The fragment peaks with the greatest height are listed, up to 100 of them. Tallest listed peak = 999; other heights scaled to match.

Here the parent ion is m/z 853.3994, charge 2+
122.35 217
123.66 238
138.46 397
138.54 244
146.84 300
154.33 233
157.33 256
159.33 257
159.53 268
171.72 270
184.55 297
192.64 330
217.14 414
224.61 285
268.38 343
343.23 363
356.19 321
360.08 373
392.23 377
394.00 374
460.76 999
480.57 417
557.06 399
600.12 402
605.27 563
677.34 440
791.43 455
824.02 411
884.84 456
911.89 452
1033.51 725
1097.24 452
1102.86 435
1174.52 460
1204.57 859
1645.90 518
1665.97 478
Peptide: GLDESGNGFLDEEPVK - about even, 60%
Neutral mass: 1704.784 Da
Marked peaks: 343.23 = y3 | 1033.51 = y9 | 1204.57 = y11

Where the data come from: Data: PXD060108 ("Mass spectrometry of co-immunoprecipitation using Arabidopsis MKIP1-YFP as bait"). Biological source: Arabidopsis thaliana. Conditions of this sample: strain: Col-0; extract: anti-YFP co-immunoprecipitate. Proteins were proteolysed with trypsin. What were the spectra measured on? Q Exactive. Processing: isotope clusters collapsed and converted to charge 1; other peaks left as measured.